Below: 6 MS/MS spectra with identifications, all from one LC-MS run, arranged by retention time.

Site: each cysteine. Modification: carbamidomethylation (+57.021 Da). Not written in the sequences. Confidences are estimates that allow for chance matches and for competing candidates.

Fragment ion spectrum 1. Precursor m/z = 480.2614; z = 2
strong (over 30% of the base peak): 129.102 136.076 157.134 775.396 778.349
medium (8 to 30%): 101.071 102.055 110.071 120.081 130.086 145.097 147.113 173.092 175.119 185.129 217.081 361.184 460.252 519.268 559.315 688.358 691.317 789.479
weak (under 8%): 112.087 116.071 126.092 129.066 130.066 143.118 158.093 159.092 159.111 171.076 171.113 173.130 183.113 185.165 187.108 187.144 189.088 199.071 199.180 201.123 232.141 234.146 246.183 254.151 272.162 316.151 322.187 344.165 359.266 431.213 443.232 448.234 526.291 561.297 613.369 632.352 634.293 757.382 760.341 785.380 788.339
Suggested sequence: ALSEVVGER
Confidence: 0.99
Other candidates: n/a
Fragment ions: 102.055 is imm. E | 112.087 is imm. R-NH3 | 157.134 is a2 | 158.093 is y1-NH3 | 173.130 is int. LS-CO | 175.119 is y1 | 183.113 is int. LS-H2O | 185.129 is b2 | 189.088 is int. SE-CO | 199.071 is int. SE-H2O | 201.123 is int. LS | 217.081 is int. SE | 254.151 is b3-H2O | 272.162 is b3 | 316.151 is int. SEV | 361.184 is y3 | 460.252 is y4 | 688.358 is y6 | 757.382 is y7-H2O | 775.396 is y7

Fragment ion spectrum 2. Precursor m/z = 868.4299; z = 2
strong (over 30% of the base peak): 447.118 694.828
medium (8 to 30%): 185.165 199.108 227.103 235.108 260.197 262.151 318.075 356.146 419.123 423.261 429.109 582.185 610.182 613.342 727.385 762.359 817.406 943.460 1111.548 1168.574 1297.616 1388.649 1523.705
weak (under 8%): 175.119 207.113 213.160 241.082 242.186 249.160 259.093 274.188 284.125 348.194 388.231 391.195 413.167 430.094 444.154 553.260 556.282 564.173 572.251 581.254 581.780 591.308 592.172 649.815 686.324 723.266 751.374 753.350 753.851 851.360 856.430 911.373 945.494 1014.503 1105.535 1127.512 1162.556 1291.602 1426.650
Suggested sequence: VIPEEGPASENPQNVR
Confidence: 0.90
Other candidates: n/a
Fragment ions: 175.119 is y1 | 185.165 is a2 | 213.160 is b2 | 274.188 is y2 | 284.125 is int. EGP | 356.146 is int. PEE | 388.231 is y3 | 413.167 is int. PEEG | 556.282 is y10²⁺ | 581.254 is int. PEEGPA | 613.342 is y5 | 727.385 is y6 | 753.350 is y14-H2O²⁺ | 753.851 is y14-NH3²⁺ | 762.359 is y14²⁺ | 856.430 is y7 | 943.460 is y8 | 1014.503 is y9 | 1111.548 is y10 | 1168.574 is y11 | 1297.616 is y12 | 1426.650 is y13 | 1523.705 is y14

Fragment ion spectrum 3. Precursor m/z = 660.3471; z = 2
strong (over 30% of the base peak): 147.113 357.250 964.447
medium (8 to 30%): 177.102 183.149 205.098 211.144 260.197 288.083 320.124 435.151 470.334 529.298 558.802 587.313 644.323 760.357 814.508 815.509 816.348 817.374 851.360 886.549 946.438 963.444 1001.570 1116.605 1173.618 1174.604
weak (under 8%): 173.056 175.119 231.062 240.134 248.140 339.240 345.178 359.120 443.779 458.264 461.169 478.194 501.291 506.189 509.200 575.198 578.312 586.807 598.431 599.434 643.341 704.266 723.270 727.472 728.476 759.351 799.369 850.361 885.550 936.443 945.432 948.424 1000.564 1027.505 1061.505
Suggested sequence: FGDDASEKIPLK
Confidence: 0.99
Other candidates: n/a
Fragment ions: 147.113 is y1 | 173.056 is int. GD | 177.102 is a2 | 183.149 is int. IP-CO | 205.098 is b2 | 211.144 is int. IP | 231.062 is int. DD | 260.197 is y2 | 288.083 is int. GDD | 320.124 is b3 | 339.240 is y3-H2O | 345.178 is int. SEK | 357.250 is y3 | 359.120 is int. GDDA | 435.151 is b4 | 458.264 is int. SEKI | 470.334 is y4 | 478.194 is a5 | 506.189 is b5 | 586.807 is y11²⁺ | 598.431 is y5 | 727.472 is y6 | 814.508 is y7 | 850.361 is b8 | 885.550 is y8 | 945.432 is b9-H2O | 963.444 is b9 | 1000.564 is y9

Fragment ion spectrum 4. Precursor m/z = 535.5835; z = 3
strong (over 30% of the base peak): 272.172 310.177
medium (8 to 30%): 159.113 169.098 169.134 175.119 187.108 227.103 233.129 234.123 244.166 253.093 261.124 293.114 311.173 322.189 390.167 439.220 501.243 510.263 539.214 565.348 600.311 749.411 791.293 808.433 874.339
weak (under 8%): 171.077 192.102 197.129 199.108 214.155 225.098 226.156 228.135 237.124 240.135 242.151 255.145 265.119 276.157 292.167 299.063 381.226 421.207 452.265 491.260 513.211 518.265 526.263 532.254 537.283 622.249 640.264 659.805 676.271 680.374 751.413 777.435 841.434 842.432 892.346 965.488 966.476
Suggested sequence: DHPYYDTIVNDPR
Confidence: 0.99
Other candidates: n/a
Fragment ions: 175.119 is y1 | 225.098 is a2 | 253.093 is b2 | 255.145 is y2-NH3 | 272.172 is y2 | 501.243 is y4 | 513.211 is b4 | 539.214 is int. PYYD | 600.311 is y5 | 640.264 is int. PYYDT | 676.271 is b5 | 791.293 is b6 | 874.339 is b7-H2O | 892.346 is b7

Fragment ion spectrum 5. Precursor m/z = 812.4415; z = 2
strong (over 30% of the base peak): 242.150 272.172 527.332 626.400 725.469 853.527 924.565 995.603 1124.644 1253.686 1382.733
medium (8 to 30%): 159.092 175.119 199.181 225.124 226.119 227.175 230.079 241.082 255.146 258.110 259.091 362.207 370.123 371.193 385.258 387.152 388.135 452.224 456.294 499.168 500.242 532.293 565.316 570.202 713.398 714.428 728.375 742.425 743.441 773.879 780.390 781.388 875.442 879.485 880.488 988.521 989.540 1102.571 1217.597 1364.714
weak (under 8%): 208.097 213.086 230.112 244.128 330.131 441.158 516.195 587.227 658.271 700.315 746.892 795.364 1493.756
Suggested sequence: IQEEEAAQVVAALPR
Confidence: 0.99
Other candidates: n/a
Fragment ions: 175.119 is y1 | 225.124 is b2-NH3 | 230.112 is int. QE-CO | 241.082 is int. EE-H2O | 242.150 is b2 | 255.146 is y2-NH3 | 258.110 is int. QE | 259.091 is int. EE | 272.172 is y2 | 330.131 is int. EEA | 370.123 is int. EEE-H2O | 371.193 is b3 | 385.258 is y3 | 387.152 is int. QEE | 388.135 is int. EEE | 456.294 is y4 | 516.195 is int. QEEE | 527.332 is y5 | 626.400 is y6 | 700.315 is b6 | 725.469 is y7 | 746.892 is y14-H2O²⁺ | 853.527 is y8 | 924.565 is y9 | 995.603 is y10 | 1124.644 is y11 | 1253.686 is y12 | 1364.714 is y13-H2O | 1382.733 is y13 | 1493.756 is y14-NH3

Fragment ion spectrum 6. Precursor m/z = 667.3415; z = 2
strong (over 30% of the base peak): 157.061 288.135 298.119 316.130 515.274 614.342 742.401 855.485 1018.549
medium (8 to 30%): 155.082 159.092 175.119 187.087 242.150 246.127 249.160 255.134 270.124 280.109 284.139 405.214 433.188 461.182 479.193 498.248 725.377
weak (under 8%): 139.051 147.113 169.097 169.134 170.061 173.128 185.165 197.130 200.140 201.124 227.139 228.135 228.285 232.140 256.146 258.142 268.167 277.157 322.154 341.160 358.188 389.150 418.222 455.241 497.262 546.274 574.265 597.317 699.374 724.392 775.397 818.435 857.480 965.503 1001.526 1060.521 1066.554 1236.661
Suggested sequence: EWYIQVPWGR
Confidence: 0.99
Other candidates: n/a
Fragment ions: 159.092 is imm. W | 169.134 is int. VP-CO | 175.119 is y1 | 197.130 is int. VP | 200.140 is int. QV-CO | 228.135 is int. QV | 232.140 is y2 | 242.150 is int. IQ | 249.160 is int. YI-CO | 256.146 is int. PW-CO | 277.157 is int. YI | 284.139 is int. PW | 288.135 is a2 | 298.119 is b2-H2O | 316.130 is b2 | 341.160 is int. PWG | 405.214 is int. YIQ | 418.222 is y3 | 461.182 is b3-H2O | 479.193 is b3 | 497.262 is y4-H2O | 498.248 is y4-NH3 | 515.274 is y4 | 574.265 is b4-H2O | 597.317 is y5-NH3 | 614.342 is y5 | 725.377 is y6-NH3 | 742.401 is y6 | 855.485 is y7 | 1001.526 is y8-NH3 | 1018.549 is y8

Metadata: The sample was obtained from Bombyx mori. Sample conditions: material: whole animal; time: egg, freshly laid (white); stage: egg. Enzymatic digestion was performed using trypsin. Precursors were fragmented using HCD; instrument: Orbitrap Exploris 480.